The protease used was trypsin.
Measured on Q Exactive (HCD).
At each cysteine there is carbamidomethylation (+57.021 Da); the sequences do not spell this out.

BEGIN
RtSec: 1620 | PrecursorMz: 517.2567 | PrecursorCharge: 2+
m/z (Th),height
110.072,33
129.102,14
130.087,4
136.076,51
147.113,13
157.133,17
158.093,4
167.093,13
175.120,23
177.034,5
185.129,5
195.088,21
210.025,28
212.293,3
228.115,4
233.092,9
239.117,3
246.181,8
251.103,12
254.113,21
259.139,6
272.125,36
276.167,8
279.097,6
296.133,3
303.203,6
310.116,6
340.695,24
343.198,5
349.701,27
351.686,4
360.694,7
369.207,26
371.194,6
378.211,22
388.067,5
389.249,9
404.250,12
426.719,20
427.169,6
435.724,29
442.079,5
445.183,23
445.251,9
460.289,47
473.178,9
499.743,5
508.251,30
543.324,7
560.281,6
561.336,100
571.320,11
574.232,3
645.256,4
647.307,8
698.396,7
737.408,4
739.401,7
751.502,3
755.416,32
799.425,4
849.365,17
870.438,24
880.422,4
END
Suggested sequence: YDGHTALTR
Est. probability: 99%
Could also be: none
Mods: none | Elemental formula: C44H68N14O15 | Error: -0.0 ppm | Share of listed intensity explained: 70% | Backbone bonds with an ion: 8 of 8 | Precursor neutral mass: 1032.499 Da | Peptide ends: one end was not made by the enzyme
Explained peaks:
- imm(H), 110.072
- imm(Y), 136.076
- int AL-CO, 157.133
- y(1)-NH3, 158.093
- int GH-CO, 167.093
- y(1), 175.120
- int AL, 185.129
- int GH, 195.088
- a(2), 251.103
- y(2)-NH3, 259.139
- y(2), 276.167
- b(2), 279.097
- int GHT, 296.133
- int DGH, 310.116
- y(6)-H2O²⁺, 340.695
- y(6)²⁺, 349.701
- y(7)-H2O²⁺, 369.207
- y(7)²⁺, 378.211
- y(3), 389.249
- y(8)-H2O²⁺, 426.719
- y(8)²⁺, 435.724
- a(4), 445.183
- y(4), 460.289
- b(4), 473.178
- prec-H2O²⁺, 508.251
- y(5)-H2O, 543.324
- y(5), 561.336
- b(5), 574.232
- b(6), 645.256
- y(6), 698.396
- y(7)-H2O, 737.408
- y(7), 755.416
- y(8), 870.438